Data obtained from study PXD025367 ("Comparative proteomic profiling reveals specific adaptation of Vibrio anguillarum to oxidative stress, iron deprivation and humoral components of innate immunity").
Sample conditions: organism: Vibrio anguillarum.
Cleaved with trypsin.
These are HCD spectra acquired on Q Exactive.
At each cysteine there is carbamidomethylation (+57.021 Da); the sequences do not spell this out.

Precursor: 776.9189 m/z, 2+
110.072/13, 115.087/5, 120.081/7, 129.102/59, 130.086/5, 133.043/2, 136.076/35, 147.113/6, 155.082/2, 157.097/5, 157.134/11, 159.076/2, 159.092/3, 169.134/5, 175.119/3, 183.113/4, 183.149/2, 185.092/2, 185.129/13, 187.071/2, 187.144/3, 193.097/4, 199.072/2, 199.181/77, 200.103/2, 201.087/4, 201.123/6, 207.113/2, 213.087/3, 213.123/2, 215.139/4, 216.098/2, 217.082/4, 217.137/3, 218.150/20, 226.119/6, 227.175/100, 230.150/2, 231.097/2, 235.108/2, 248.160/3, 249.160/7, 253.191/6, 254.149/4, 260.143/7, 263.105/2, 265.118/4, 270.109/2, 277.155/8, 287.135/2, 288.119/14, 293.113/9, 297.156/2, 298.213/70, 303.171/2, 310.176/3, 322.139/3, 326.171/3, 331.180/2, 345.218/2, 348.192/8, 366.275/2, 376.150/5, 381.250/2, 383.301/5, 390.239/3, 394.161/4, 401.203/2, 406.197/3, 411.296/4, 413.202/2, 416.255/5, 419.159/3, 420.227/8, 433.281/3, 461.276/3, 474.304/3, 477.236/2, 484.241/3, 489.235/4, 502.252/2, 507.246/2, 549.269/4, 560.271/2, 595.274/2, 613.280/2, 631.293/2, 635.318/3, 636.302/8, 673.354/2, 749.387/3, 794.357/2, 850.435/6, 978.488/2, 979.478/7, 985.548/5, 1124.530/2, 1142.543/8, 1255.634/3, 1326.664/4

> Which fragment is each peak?
218.150 y2 +KA, 420.227 y4 +AM, 549.269 y5 +Q(deam), 636.302 y6 +S, 749.387 y7 +I, 850.435 y8 +T, 979.478 y9 +E, 1142.543 y10 +Y, 1255.634 y11 +L, 1326.664 y12 +A, 227.175 b2 +LL, 298.213 b3 +A, 411.296 b4 +L, 201.123 y2-NH3, 331.180 y3-H2O, 1124.530 y10-H2O, 199.181 a2, 383.301 a4, 157.134 LA-CO internal, 185.129 LA internal, 187.144 TI-CO internal, 199.072 SQ(deam)-H2O internal, 201.087 Q(deam)A internal, 213.087 ET-H2O internal, 215.139 TI internal, 217.082 SQ(deam) internal, 231.097 ET internal, 249.160 LY-CO internal, 260.143 MK internal, 265.118 YE-CO internal, 270.109 SQ(deam)A-H2O internal, 277.155 LY internal, 288.119 SQ(deam)A internal, 293.113 YE internal, 348.192 ALY internal, 376.150 YET-H2O internal, 394.161 YET internal, 401.203 ISQ(deam)A internal, 406.197 LYE internal, 419.159 SQ(deam)AM internal, 461.276 LALY internal, 477.236 ALYE internal, 507.246 LYET internal, 136.076 Imm-Y

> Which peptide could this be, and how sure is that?
#1 LLALYETISQ(deam)AMKA, near certain, 99%

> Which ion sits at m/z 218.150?
The peak at m/z 218.150 belongs to y2, i.e. the last 2 residues (KA), charge 1+.